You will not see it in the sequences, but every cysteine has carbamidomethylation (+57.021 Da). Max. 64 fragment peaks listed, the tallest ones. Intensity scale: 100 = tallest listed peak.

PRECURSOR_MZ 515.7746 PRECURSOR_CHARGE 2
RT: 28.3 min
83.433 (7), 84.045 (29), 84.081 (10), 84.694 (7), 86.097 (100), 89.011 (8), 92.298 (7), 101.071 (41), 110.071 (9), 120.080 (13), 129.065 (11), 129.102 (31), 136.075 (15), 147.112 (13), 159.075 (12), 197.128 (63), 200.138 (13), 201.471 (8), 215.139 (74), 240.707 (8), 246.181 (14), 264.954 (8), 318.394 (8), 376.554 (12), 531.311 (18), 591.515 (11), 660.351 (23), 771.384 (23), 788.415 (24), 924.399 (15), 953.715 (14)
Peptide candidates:
* EIQEGDIVK - 99%
Formula: C44H75N11O17 | Theoretical neutral mass: 1029.5342 Da | Precursor error: +0.4 ppm | Cleavages seen: 5 of 8 | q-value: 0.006
Fragment assignments:
83.433 (7) ?, 84.045 (29) Imm-E-H2O, 84.081 (10) Imm-K-NH3, 84.694 (7) ?, 86.097 (100) Imm-L/I, 89.011 (8) ?, 92.298 (7) ?, 101.071 (41) Imm-Q, 110.071 (9) ?, 120.080 (13) ?, 129.065 (11) ?, 129.102 (31) y1-H2O, 136.075 (15) ?, 147.112 (13) y1, 159.075 (12) ?, 197.128 (63) ?, 200.138 (13) ?, 201.471 (8) ?, 215.139 (74) a2, 240.707 (8) ?, 246.181 (14) y2, 264.954 (8) ?, 318.394 (8) ?, 376.554 (12) ?, 531.311 (18) y5, 591.515 (11) ?, 660.351 (23) y6, 771.384 (23) y7-NH3, 788.415 (24) y7, 924.399 (15) ?, 953.715 (14) ?

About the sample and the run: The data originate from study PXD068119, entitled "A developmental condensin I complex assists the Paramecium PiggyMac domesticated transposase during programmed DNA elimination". Sample from Paramecium tetraurelia. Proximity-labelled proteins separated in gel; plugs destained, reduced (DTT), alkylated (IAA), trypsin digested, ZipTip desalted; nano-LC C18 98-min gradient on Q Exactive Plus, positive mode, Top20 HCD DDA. For digestion, trypsin was used.